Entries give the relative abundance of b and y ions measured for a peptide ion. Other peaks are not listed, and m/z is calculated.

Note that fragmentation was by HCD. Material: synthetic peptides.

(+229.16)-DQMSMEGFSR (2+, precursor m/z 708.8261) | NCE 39
-----
(175.119,0.70) [y(1)+]
(262.151,0.12) [y(2)+]
(345.197,1.00) [b(1)+]
(409.219,0.06) [y(3)+]
(466.241,0.97) [y(4)+]
(473.256,0.51) [b(2)+]
(595.283,0.09) [y(5)+]
(604.296,0.38) [b(3)+]
(691.328,0.73) [b(4)+]
(726.324,0.11) [y(6)+]
(813.356,0.30) [y(7)+]
(822.369,0.38) [b(5)+]
(944.396,0.22) [y(8)+]
(951.411,0.43) [b(6)+]
(1008.433,0.59) [b(7)+]
(1072.455,0.70) [y(9)+]
(1155.501,0.11) [b(8)+]
-----

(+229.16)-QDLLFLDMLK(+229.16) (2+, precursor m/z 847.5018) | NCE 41
-----
(358.229,0.19) [b(1)+]
(376.276,0.37) [y(1)+]
(473.256,1.00) [b(2)+]
(489.360,0.14) [y(2)+]
(586.340,0.46) [b(3)+]
(620.400,0.31) [y(3)+]
(699.424,0.38) [b(4)+]
(735.427,0.12) [y(4)+]
(846.492,0.20) [b(5)+]
(848.511,0.17) [y(5)+]
(959.576,0.05) [b(6)+]
(995.580,0.09) [y(6)+]
(1074.603,0.22) [b(7)+]
(1108.664,0.04) [y(7)+]
(1205.644,0.03) [b(8)+]
(1221.748,0.03) [y(8)+]
(1318.728,0.01) [b(9)+]
(1336.775,0.02) [y(9)+]
-----

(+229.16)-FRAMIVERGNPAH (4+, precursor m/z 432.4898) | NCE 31
-----
(156.077,0.77) [y(1)+]
(162.587,0.01) [y(3)++]
(227.114,0.02) [y(2)+]
(267.173,0.05) [b(2)++]
(324.167,0.04) [y(3)+]
(326.170,0.01) [y(6)++]
(368.212,0.02) [b(4)++]
(377.239,0.01) [b(1)+]
(390.691,0.01) [y(7)++]
(411.576,0.04) [b(8)+++]
(424.754,0.05) [b(5)++]
(430.583,0.02) [b(9)+++]
(440.225,0.04) [y(8)++]
(468.597,0.50) [b(10)+++]
(474.289,0.05) [b(6)++]
(496.767,0.04) [y(9)++]
(500.948,0.40) [b(11)+++]
(524.627,1.00) [b(12)+++]
(538.810,0.06) [b(7)++]
(645.371,0.02) [b(9)++]
(702.393,0.05) [b(10)++]
(750.919,0.02) [b(11)++]
-----

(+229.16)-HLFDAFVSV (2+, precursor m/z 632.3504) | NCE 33
-----
(118.086,0.04) [y(1)+]
(205.118,0.29) [y(2)+]
(304.187,0.03) [y(3)+]
(367.229,0.06) [b(1)+]
(371.708,0.46) [b(4)++]
(407.226,1.00) [b(5)++]
(480.313,0.06) [b(2)+]
(480.761,0.16) [b(6)++]
(530.295,0.01) [b(7)++]
(573.811,0.04) [b(8)++]
(627.382,0.04) [b(3)+]
(742.409,0.15) [b(4)+]
(813.446,0.49) [b(5)+]
(960.514,0.52) [b(6)+]
(1059.583,0.11) [b(7)+]
-----